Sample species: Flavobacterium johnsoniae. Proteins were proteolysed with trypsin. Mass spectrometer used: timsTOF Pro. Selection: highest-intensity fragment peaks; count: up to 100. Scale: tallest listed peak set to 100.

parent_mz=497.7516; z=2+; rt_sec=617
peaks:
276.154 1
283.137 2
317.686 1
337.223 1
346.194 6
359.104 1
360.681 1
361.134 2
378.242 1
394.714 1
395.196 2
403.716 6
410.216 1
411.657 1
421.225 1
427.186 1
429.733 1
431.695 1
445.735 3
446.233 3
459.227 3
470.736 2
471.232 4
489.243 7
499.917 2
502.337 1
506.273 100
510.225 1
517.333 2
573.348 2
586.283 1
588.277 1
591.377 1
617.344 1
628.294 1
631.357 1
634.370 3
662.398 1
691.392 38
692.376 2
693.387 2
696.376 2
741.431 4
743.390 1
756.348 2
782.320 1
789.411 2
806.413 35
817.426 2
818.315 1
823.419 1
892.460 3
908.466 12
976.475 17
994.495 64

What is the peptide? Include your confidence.
STDGKPFSR
Est. probability: 99%

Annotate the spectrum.
317.69 is y_5^2+ | 346.19 is y_6^2+ | 361.13 is b_4 | 394.71 is y_7-H2O^2+ | 395.20 is y_7-NH3^2+ | 403.72 is y_7^2+ | 489.24 is parent-NH3^2+ | 506.27 is y_4 | 586.28 is b_6 | 617.34 is y_5-NH3 | 634.37 is y_5 | 691.39 is y_6 | 806.41 is y_7 | 994.50 is parent

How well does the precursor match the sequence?
Expected m/z 497.7513; deviation +0.7 ppm.

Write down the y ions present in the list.
y4, y5, y6 and y7.

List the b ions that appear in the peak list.
b4 and b6.

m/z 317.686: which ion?
At m/z 317.686 the ion is y_5^2+, which denotes the last 5 residues (KPFSR), charge 2+.